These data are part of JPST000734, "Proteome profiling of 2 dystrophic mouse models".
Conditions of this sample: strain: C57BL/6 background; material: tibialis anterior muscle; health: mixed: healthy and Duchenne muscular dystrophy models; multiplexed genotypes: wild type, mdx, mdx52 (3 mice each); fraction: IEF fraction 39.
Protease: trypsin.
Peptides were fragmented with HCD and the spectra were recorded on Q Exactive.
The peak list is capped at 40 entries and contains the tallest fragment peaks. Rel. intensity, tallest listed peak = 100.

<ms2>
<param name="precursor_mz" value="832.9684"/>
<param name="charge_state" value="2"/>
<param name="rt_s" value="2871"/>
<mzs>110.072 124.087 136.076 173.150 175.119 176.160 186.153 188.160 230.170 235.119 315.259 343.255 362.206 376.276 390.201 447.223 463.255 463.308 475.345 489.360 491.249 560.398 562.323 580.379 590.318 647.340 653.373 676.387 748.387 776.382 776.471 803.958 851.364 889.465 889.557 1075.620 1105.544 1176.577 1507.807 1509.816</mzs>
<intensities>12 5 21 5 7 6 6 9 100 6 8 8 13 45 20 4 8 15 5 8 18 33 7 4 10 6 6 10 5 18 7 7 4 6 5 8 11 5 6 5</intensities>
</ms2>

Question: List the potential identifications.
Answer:
1. (+229.16)-C(+57.02)TVGEITDALK(+229.16) (99%)

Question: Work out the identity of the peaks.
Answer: 230.17 -> tag ion, 376.28 -> y1, 560.40 -> y3, 390.20 -> b1, 491.25 -> b2, 776.38 -> b5, 362.21 -> a1, 1105.54 -> b8, 590.32 -> b3, 463.26 -> a2, 1075.62 -> y8, 489.36 -> y2, 562.32 -> a3, 776.47 -> y5, 889.47 -> b6, 647.34 -> b4, 889.56 -> y6, 748.39 -> a5, 1176.58 -> b9

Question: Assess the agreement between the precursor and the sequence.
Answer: From the calculated m/z, 832.9683, an error of +0.1 ppm follows.

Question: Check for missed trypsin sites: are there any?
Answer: It has none.

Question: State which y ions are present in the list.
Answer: y1, y2, y3, y5, y6 and y8.

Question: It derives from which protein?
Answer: Methylmalonyl-CoA mutase, mitochondrial (Mmut, P16332), residues 558 to 568.